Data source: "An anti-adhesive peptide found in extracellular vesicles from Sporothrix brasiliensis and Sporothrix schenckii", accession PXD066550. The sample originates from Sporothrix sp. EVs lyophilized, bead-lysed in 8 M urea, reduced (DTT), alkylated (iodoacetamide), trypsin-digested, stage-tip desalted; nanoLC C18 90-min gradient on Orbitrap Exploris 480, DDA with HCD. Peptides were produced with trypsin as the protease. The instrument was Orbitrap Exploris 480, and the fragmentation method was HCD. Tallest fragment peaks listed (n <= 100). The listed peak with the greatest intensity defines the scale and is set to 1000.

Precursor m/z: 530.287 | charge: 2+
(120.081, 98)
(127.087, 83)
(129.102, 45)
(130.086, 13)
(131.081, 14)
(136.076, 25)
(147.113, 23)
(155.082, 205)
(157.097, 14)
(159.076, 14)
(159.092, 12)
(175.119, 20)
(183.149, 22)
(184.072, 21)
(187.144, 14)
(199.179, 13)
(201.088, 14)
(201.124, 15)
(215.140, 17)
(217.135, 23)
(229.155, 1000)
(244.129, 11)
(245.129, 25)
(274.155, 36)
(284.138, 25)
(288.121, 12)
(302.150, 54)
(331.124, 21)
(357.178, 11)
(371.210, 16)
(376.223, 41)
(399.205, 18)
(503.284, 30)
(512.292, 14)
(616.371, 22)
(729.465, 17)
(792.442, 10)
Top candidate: (carb)-SAELIGDAIK (confidence 35%)
Annotation:
129.102: y_1-H2O
130.086: y_1-NH3
147.113: y_1
184.072: b_2-H2O
331.124: b_3
503.284: y_5
616.371: y_6
729.465: y_7